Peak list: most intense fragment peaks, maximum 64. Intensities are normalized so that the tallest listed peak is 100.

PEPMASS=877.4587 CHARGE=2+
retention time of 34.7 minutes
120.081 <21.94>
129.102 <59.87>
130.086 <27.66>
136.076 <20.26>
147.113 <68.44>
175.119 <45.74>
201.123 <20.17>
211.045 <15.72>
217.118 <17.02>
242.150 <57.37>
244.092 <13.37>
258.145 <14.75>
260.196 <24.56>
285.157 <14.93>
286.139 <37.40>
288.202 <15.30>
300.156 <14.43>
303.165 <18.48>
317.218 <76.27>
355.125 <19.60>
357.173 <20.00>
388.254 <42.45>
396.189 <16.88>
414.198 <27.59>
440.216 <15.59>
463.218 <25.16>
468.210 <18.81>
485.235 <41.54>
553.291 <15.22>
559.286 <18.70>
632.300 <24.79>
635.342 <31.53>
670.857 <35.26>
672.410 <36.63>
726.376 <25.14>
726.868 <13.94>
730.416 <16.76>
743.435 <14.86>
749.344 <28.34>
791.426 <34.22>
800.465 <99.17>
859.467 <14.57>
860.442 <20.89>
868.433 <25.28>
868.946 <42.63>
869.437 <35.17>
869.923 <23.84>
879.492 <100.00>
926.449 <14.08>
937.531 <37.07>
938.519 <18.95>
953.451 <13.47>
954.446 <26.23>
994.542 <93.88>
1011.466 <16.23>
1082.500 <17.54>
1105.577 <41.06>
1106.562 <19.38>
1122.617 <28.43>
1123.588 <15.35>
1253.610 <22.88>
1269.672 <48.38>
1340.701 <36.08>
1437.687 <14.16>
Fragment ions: 120.081: F immonium; 129.102: y1-H2O; 130.086: y1-NH3; 147.113: y1; 242.150: internal LQ; 258.145: a3; 260.196: y2; 285.157: internal GNL; 286.139: b3; 317.218: y3; 388.254: y4; 396.189: b4-H2O; 414.198: b4; 468.210: b5-NH3; 485.235: b5; 553.291: y12-NH3²⁺; 632.300: b6; 635.342: y13²⁺; 670.857: y14²⁺; 672.410: y7; 726.376: y15-NH3²⁺; 743.435: y8; 791.426: y16²⁺; 800.465: y9; 868.433: precursor-H2O²⁺; 868.946: precursor-NH3²⁺; 926.449: a9; 937.531: y10; 954.446: b9; 994.542: y11; 1011.466: b10; 1082.500: b11; 1105.577: y12-NH3; 1122.617: y12; 1269.672: y13; 1340.701: y14; 1437.687: b15
Possible sequences:
  GDLQAFQGHGAGNLAGLK, probability 99%
Mods: none
Formula: C76H120N24O24
Theoretical neutral mass: 1752.8907 Da
Precursor error: +6.9 ppm
Intensity explained: 68%
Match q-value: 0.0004
Protein: Amino acid transporter heavy chain SLC3A2 (SLC3A2, P08195)
Taxon: Homo sapiens
Specificity: one end was not made by the enzyme
Residues whose order the peaks leave open: G1-D2, G12-L14

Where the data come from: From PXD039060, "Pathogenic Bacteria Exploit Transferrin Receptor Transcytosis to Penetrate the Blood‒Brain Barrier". The specimen is from Homo sapiens. Bacteria cross-linked to magnetic beads infected HBMECs (4 h); cells lysed by needle, bacteria-containing vesicles isolated magnetically, boiled in SDS buffer, SDS-PAGE; LC-MS/MS on Q Exactive HF, Proteome Discoverer. Sample details: strain: HBMEC (human brain microvascular endothelial cells). Protease: trypsin. Instrument: Q Exactive HF; fragmentation: HCD.